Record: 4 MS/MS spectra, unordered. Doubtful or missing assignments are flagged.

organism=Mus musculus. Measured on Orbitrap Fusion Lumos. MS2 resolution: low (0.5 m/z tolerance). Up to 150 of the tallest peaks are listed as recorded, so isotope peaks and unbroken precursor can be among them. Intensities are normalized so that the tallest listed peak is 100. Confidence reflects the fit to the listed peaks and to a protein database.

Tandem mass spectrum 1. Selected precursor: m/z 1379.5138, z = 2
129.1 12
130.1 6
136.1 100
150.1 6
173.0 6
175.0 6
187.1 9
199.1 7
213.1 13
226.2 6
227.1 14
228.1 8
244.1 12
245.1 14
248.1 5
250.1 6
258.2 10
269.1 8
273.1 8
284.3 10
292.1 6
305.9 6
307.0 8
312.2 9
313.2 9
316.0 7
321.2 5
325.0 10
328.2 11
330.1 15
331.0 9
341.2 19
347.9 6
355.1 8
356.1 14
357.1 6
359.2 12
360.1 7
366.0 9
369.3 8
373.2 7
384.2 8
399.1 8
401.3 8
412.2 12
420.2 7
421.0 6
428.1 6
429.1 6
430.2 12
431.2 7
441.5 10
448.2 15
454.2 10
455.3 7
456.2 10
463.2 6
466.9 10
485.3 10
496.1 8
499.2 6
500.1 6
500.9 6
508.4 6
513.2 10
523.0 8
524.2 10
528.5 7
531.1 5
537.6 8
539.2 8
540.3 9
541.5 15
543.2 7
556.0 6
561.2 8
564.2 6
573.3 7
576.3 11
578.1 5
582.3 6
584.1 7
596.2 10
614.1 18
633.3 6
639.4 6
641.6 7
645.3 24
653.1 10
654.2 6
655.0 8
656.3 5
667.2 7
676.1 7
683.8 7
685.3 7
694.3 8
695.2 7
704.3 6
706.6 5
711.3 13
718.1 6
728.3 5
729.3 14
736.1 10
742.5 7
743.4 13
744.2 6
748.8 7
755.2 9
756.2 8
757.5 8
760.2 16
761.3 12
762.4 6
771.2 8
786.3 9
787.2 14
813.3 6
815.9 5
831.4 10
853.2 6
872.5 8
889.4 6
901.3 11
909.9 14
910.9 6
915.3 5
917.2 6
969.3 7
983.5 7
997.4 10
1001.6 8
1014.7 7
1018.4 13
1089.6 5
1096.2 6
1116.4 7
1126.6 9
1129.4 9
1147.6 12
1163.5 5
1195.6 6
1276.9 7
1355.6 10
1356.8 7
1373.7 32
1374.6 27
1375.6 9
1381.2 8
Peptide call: not identified

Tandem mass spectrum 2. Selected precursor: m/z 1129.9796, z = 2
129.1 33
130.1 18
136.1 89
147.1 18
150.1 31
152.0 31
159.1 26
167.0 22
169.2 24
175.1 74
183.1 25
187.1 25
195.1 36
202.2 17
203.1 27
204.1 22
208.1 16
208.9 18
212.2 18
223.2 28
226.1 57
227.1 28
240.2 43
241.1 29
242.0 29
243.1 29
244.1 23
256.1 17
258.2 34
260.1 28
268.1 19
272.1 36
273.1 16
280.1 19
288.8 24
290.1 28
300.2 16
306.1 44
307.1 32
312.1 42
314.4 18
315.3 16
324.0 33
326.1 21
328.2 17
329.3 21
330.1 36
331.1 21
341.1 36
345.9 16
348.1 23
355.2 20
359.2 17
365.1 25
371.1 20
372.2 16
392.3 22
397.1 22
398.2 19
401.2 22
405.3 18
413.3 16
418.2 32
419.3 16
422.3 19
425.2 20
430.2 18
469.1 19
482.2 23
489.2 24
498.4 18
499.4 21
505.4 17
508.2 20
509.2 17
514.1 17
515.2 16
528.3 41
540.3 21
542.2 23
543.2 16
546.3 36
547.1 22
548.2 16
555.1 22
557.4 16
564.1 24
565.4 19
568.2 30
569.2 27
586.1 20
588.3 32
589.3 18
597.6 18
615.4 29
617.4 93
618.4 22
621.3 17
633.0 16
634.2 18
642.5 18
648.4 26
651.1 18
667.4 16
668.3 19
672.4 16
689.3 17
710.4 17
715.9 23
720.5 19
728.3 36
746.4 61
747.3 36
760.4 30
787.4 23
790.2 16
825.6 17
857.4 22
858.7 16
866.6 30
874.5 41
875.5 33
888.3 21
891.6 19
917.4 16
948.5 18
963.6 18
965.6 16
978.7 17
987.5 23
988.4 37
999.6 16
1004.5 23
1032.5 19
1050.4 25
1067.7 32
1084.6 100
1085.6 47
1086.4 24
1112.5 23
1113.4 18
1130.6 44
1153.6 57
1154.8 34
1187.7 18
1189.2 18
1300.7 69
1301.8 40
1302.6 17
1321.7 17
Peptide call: ASVGDSSQEFS(+79.97)PIQEAQQDR (80%) or ASVGDS(+79.97)SQEFSPIQEAQQDR (10%) or ASVGDSS(+79.97)QEFSPIQEAQQDR (10%)
The site of the modification is ambiguous.
Peak identities under the best match: 175.1 (y1), 290.1 (y2), 418.2 (y3), 546.3 (y4), 617.4 (y5), 746.4 (y6), 874.5 (y7), 987.5 (y8), 1084.6 (y9), 159.1 (b2), 258.2 (b3), 430.2 (b5), 401.2 (y3-NH3), 1153.6 (y10-H3PO4), 1300.7 (y11-H3PO4), 240.2 (b3-H2O), 618.4 (y5 iso1), 747.3 (y6 iso1), 1085.6 (y9 iso1), 1154.8 (y10-H3PO4 iso1), 1301.8 (y11-H3PO4 iso1)

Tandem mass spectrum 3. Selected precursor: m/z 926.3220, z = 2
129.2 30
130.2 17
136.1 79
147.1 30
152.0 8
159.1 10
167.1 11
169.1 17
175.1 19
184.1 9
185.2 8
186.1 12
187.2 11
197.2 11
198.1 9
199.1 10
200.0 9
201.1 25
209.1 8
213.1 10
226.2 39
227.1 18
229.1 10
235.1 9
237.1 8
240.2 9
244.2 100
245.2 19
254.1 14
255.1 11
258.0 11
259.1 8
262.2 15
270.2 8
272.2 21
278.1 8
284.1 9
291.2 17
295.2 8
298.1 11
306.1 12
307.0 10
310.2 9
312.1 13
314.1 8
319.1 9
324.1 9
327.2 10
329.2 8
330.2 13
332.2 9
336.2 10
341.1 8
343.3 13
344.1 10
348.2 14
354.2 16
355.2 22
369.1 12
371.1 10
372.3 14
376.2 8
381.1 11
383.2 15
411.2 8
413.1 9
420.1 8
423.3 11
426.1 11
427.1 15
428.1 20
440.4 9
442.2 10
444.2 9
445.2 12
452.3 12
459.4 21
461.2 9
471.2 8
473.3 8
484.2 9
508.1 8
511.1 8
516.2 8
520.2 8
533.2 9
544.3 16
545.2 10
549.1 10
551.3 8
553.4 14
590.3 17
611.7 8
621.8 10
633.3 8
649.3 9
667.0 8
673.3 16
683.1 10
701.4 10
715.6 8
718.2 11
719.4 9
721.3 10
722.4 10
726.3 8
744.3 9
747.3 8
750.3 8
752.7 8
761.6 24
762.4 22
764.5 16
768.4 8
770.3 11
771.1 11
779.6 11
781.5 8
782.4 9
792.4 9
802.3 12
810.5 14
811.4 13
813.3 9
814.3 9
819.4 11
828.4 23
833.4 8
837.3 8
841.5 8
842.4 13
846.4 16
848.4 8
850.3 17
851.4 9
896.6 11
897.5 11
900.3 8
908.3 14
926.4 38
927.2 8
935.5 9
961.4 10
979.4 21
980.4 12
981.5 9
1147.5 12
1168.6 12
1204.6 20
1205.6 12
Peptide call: SS(+79.97)S(+79.97)KGS(+79.97)VEEMMSQPK (30%) or S(+79.97)SS(+79.97)KGS(+79.97)VEEMMSQPK (25%) or S(+79.97)S(+79.97)S(+79.97)KGSVEEMMSQPK (25%) or S(+79.97)S(+79.97)SKGS(+79.97)VEEMMSQPK (20%)
The site of the modification is ambiguous.
Peak identities under the best match: 147.1 (y1), 244.2 (y2), 372.3 (y3), 590.3 (y5), 721.3 (y6), 850.3 (y7), 979.4 (y8), 129.2 (y1-H2O), 226.2 (y2-H2O), 354.2 (y3-H2O), 355.2 (y3-NH3), 442.2 (y4-NH3), 833.4 (y7-NH3), 961.4 (y8-H2O), 1147.5 (y10-H3PO4), 1204.6 (y11-H3PO4), 750.3 (y13-H3PO4++), 237.1 (b2-H2O), 324.1 (b3-H3PO4), 533.2 (b4-NH3), 851.4 (y7 iso1), 980.4 (y8 iso1), 1205.6 (y11-H3PO4 iso1)

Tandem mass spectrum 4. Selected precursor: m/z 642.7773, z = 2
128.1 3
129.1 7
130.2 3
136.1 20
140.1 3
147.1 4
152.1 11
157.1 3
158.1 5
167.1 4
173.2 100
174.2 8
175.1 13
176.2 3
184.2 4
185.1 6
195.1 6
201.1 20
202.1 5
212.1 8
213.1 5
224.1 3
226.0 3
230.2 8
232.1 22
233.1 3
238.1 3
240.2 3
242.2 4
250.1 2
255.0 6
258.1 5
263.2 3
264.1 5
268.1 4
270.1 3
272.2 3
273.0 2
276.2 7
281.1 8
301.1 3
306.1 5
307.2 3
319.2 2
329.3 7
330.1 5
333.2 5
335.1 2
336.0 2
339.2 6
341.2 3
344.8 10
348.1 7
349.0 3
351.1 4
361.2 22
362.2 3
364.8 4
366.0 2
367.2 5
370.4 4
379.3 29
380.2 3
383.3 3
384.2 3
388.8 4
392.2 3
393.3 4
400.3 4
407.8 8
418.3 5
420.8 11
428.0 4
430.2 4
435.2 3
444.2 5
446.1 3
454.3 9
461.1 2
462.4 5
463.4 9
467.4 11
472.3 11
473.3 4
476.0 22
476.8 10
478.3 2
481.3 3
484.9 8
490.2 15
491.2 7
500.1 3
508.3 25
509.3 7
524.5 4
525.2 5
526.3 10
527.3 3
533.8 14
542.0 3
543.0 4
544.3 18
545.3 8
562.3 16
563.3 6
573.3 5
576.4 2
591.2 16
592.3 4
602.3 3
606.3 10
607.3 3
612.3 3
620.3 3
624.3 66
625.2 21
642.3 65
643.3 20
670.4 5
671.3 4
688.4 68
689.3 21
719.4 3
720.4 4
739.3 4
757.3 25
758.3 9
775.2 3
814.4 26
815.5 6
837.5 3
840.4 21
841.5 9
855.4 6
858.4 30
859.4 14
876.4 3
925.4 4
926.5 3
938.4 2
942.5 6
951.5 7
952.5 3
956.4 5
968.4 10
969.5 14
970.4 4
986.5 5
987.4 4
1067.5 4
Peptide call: SIQTS(+79.97)PTEEGR (99%)
Precursor mass error: +0.4 ppm
Peak identities: 175.1 (y1), 232.1 (y2), 361.2 (y3), 490.2 (y4), 591.2 (y5), 688.4 (y6), 344.8 (y6++), 855.4 (y7), 956.4 (y8), 201.1 (b2), 329.3 (b3), 430.2 (b4), 157.1 (y1-H2O), 158.1 (y1-NH3), 472.3 (y4-H2O), 573.3 (y5-H2O), 670.4 (y6-H2O), 757.3 (y7-H3PO4), 379.3 (y7-H3PO4++), 858.4 (y8-H3PO4), 938.4 (y8-H2O), 986.5 (y9-H3PO4), 533.8 (y9-H2O++), 173.2 (a2), 362.2 (y3 iso1), 491.2 (y4 iso1), 592.3 (y5 iso1), 689.3 (y6 iso1), 758.3 (y7-H3PO4 iso1), 859.4 (y8-H3PO4 iso1)